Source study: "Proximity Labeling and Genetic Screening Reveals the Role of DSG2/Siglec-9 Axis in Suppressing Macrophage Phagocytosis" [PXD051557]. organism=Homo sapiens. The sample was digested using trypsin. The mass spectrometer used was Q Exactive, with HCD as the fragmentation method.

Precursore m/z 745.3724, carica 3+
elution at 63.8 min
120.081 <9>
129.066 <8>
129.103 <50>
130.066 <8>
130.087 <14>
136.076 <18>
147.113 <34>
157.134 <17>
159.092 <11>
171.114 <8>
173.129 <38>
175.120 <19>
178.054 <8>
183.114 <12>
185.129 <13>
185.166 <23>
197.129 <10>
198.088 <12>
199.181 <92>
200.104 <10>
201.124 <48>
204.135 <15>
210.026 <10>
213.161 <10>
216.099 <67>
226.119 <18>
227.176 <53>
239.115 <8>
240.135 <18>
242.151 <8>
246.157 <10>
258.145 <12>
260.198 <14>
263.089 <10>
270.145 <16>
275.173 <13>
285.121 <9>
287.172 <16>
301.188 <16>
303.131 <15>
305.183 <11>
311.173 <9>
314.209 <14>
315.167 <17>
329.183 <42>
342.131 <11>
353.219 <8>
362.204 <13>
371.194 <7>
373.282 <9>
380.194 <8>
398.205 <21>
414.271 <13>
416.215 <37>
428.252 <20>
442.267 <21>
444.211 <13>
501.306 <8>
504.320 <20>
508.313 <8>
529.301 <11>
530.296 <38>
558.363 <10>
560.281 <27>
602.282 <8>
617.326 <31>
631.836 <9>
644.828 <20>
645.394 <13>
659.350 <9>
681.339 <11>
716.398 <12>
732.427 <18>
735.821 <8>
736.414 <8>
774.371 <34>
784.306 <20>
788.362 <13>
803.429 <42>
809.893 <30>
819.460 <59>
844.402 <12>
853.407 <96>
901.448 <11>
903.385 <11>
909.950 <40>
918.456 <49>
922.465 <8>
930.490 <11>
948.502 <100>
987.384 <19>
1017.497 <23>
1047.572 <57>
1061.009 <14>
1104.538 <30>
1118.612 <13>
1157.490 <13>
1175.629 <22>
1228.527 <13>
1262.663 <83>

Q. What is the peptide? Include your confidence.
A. LSSQISAGEEKWN(+0.98)SVSPASAGK, 99%

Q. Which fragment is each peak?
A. y1 +K (147.113); y2 +G (204.135); y3 +A (275.173); y4 +S (362.204); y6 +PA (530.296); y7 +S (617.326); y8 +V (716.398); y9 +S (803.429); y10 +N(+0.98) (918.456); y11 +W (1104.538); y13++ +EK (681.339); y15++ +GE (774.371); y16++ +A (809.893); y17++ +S (853.407); y18++ +I (909.950); y20++ +SQ (1017.497); y21++ +S (1061.009); b2 +LS (201.124); b4 +SQ (416.215); b5 +I (529.301); y1-H2O (129.103); y1-NH3 (130.087); y3-NH3 (258.145); b2-H2O (183.114); b3-H2O (270.145); b4-H2O (398.205); b16-NH3++ (844.402); a2 (173.129); a5 (501.306); SAG-H2O internal (198.088); SAG internal (216.099); SSQ-H2O internal (285.121); SSQ internal (303.131); SQI-H2O internal (311.173); SQI internal (329.183); SVSP internal (371.194); GEEK internal (444.211); W immonium (159.092)

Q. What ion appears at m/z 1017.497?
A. Ion: y20++. m/z: 1017.497. Corresponds to the last 20 residues (SQISAGEEKWNSVSPASAGK), charge 2+.

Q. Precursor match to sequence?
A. Theoretical m/z 745.3694; mass error +4.1 ppm.